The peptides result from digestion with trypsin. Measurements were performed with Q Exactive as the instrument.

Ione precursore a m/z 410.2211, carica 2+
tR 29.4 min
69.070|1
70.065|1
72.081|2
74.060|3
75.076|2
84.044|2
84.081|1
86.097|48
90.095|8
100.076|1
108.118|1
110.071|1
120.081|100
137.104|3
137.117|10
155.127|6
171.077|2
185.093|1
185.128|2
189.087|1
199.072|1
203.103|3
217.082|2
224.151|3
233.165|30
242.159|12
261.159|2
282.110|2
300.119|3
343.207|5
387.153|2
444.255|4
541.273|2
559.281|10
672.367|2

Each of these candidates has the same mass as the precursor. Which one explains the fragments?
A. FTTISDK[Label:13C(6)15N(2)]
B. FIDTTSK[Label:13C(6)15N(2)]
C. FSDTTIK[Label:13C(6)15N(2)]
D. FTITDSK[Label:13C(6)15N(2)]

Choice B (FIDTTSK[Label:13C(6)15N(2)]).

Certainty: 99%
Ion assignments:
| m/z | ion |
|---|---|
| 74.060 | imm(T) |
| 86.097 | imm(L/I) |
| 120.081 | imm(F) |
| 137.117 | y1-H2O |
| 155.127 | y1 |
| 171.077 | int TS-H2O |
| 185.093 | int TT-H2O |
| 189.087 | int TS |
| 199.072 | int DT-H2O |
| 203.103 | int TT |
| 217.082 | int DT |
| 224.151 | y2-H2O |
| 233.165 | a2 |
| 242.159 | y2 |
| 261.159 | b2 |
| 343.207 | y3 |
| 444.255 | y4 |
| 541.273 | y5-H2O |
| 559.281 | y5 |
| 672.367 | y6 |